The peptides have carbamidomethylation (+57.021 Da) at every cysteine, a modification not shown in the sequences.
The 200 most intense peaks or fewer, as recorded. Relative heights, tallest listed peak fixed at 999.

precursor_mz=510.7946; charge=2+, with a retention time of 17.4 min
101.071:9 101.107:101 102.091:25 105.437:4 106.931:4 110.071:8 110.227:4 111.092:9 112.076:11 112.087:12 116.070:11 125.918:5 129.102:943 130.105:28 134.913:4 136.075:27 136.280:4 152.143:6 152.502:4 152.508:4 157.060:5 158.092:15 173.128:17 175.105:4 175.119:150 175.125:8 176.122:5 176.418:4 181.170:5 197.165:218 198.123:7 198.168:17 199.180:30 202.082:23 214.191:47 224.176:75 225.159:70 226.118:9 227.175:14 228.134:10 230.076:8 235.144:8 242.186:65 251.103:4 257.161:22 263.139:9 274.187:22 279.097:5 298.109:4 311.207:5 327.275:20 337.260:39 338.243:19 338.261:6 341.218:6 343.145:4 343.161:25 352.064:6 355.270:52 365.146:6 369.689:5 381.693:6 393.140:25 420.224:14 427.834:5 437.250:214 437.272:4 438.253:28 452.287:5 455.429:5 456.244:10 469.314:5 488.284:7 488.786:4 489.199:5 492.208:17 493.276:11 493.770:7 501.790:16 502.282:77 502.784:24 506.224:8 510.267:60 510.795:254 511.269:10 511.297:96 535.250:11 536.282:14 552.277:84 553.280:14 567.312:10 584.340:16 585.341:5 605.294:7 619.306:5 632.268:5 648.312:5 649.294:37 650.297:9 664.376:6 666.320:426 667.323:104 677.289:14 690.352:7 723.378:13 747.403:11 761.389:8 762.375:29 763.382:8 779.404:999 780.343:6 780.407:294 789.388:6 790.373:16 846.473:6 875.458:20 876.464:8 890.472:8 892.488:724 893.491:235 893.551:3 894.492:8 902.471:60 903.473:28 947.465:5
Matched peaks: a1 at 101.11; immonium R-NH3 at 112.09; immonium Y at 136.08; y1-NH3 at 158.09; y1 at 175.12; y1 13C at 176.12; int(LI-CO) at 199.18; int(ND-CO) at 202.08; a2 at 214.19; b2-H2O at 224.18; b2-NH3 at 225.16; int(LI) at 227.18; int(IN) at 228.13; int(ND) at 230.08; int(YV-CO) at 235.14; b2 at 242.19; int(DY-CO) at 251.10; y2-NH3 at 257.16; int(YV) at 263.14; y2 at 274.19; int(DY) at 279.10; a3 at 327.28; b3-H2O at 337.26; b3-NH3 at 338.24; b3-H2O 13C at 338.26; int(LIN) at 341.22; int(IND) at 343.16; b3 at 355.27; y6-NH3++ at 381.69; int(NDY) at 393.14; y3-NH3 at 420.22; y3 at 437.25; y3 13C at 438.25; b4-NH3 at 452.29; int(LIND) at 456.24; b4 at 469.31; int(NDYV) at 492.21; p-H2O++ at 501.79; p-NH3++ at 502.28; p-NH3++ 13C at 502.78; int(INDY) at 506.22; p++ at 510.80; p++ 13C at 511.30; y4-NH3 at 535.25; y4 at 552.28; y4 13C at 553.28; b5-NH3 at 567.31; b5 at 584.34; b5 13C at 585.34; y5-H2O at 648.31; y5-NH3 at 649.29; y5-NH3 13C at 650.30; y5 at 666.32; y5 13C at 667.32; b6 at 747.40; y6-H2O at 761.39; y6-NH3 at 762.38; y6-NH3 13C at 763.38; y6 at 779.40; y6 13C at 780.41; b7 at 846.47; y7-NH3 at 875.46; y7-NH3 13C at 876.46; y7 at 892.49; y7 13C at 893.49; y7 13C2 at 894.49
First choice: KLINDYVR
Reliability: 99%
Other contenders: -
Chemical formula: C46H77N13O13; Calculated mass: 1019.5764 Da; Precursor mass error: -1.7 ppm; Intensity explained: 73%; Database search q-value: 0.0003; Precursor neutral mass: 1019.575 Da; Order not shown by the fragments: none

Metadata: Source organism: Mus musculus. The sample: material: blood plasma. Digested with trypsin. Ions fragmented via HCD.